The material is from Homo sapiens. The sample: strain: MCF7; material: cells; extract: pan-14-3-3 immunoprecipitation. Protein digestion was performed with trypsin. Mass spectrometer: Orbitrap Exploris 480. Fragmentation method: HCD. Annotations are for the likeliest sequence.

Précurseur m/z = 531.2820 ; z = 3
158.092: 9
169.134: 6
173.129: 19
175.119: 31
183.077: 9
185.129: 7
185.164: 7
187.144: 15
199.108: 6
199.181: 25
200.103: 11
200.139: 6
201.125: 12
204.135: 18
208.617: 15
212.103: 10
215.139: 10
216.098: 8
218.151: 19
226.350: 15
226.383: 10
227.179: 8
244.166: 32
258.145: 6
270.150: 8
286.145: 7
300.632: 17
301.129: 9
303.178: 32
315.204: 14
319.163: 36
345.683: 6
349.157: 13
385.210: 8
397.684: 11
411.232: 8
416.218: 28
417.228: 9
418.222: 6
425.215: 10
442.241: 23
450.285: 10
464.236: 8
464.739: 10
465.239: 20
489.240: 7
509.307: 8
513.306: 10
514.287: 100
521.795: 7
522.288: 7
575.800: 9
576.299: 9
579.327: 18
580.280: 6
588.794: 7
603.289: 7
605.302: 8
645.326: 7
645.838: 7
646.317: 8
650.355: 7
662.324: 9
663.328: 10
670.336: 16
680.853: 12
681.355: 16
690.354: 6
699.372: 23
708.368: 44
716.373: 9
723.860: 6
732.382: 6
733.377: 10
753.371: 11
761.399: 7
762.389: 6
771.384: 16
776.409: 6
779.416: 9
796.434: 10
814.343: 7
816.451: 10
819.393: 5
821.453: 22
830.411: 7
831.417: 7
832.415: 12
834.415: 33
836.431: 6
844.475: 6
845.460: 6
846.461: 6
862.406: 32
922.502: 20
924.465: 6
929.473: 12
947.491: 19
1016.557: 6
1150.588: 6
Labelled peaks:
- b5++, 270.15
- y5-H2O++, 345.68
- y6++, 411.23
- b4-NH3+, 425.22
- b4+, 442.24
- y3+, 450.29
- y9++, 575.80
- y9++ isotope, 576.30
- y4+, 579.33
- b11++, 645.33
- b6+, 670.34
- y5-H2O+, 690.35
- y5+, 708.37
- y12-NH3++, 723.86
- y12++, 732.38
- b7-H2O+, 753.37
- b7+, 771.38
- y6+, 821.45
- y7+, 922.50
- y9+, 1150.59
Proposed peptide: KQNAPMTLEEFRK (0.99)
Modified residues: none
Calculated monoisotopic mass: 1590.8188 Da
Mass error: +3.4 ppm
Backbone bonds with an ion: 9 of 12
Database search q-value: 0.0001
Protein: Golgi-specific brefeldin A-resistance guanine nucleotide exchange factor 1 (GBF1, Q92538)
Observed mass: 1590.824 Da
Residues whose order the peaks leave open: Q2-A4, R12-K13